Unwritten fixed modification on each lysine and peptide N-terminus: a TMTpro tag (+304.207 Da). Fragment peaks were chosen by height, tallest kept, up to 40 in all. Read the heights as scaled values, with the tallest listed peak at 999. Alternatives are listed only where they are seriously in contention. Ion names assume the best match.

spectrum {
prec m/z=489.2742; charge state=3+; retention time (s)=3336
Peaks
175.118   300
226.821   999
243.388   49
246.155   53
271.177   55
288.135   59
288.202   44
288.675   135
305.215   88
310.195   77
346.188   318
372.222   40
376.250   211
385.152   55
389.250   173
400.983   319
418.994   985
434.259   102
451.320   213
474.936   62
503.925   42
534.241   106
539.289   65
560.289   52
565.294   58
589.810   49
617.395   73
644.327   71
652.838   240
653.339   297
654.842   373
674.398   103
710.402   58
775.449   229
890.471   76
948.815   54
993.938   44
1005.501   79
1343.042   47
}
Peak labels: 175.118 is y1; 271.177 is y2-NH3; 288.202 is y2; 288.675 is b2++; 305.215 is intact tag; 346.188 is b3++; 372.222 is y3-NH3; 389.250 is y3; 539.289 is b6++; 589.810 is b7++; 674.398 is y5; 775.449 is y6; 890.471 is y7; 1005.501 is y8
Possible identities:
#1 RDDTWVTLR, almost certain, 99%
Modified residues: only the fixed ones | Backbone bonds with an ion: 7 of 8 | Neutral mass: 1464.801 Da | Order taken from the database: W5-V6

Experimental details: Digestion enzyme: trypsin. The mass spectrometer was Orbitrap Fusion Lumos.